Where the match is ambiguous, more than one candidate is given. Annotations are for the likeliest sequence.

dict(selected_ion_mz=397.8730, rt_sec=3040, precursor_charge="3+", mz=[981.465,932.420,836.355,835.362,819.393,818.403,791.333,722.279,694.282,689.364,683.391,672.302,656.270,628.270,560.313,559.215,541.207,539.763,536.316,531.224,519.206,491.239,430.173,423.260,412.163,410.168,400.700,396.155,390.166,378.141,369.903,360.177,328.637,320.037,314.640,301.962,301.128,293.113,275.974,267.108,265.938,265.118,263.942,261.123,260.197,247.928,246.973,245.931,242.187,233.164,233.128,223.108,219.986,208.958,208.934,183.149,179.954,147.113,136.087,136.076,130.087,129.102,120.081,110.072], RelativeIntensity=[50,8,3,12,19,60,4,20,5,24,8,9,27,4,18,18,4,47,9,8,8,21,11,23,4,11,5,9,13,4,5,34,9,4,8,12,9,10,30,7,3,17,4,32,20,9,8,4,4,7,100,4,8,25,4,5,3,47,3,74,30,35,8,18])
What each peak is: 147.113 (y1), 260.197 (y2), 423.260 (y3), 560.313 (y4), 689.364 (y5), 818.403 (y6), 981.465 (y7), 491.239 (y7^2), 539.763 (y8^2), 360.177 (y8^3), 932.420 (b7), 129.102 (y1-H2O), 130.087 (y1-NH3), 242.187 (y2-H2O), 400.700 (y6-H2O^2), 183.149 (a2), 233.128 (int. PY-CO), 261.123 (int. PY), 265.118 (int. YE-CO), 267.108 (int. EH), 293.113 (int. YE), 301.128 (int. HY), 390.166 (int. PYE), 412.163 (int. EHY-H2O), 430.173 (int. EHY), 519.206 (int. PYEE), 559.215 (int. YEEH), 656.270 (int. PYEEH), 110.072 (H immonium), 136.076 (Y immonium)
Proposed peptides:
* IPYEEHYLK (prob. 99%)
Precursor mass error: -0.0 ppm
Explained intensity: 73%
Backbone bonds with an ion: 8 of 8
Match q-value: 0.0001
Measured neutral mass: 1190.597 Da
Order taken from the database: none

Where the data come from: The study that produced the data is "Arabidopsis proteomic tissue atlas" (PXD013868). Organism: Arabidopsis thaliana. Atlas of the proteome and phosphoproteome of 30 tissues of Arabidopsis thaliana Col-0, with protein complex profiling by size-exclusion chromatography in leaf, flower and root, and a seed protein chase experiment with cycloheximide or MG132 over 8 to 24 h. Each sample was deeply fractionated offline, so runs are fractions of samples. Sample details: strain: Columbia-0; genotype: wild type. The peptides come from proteins digested with trypsin. The mass spectrometer used was Q Exactive HF, with HCD as the fragmentation method.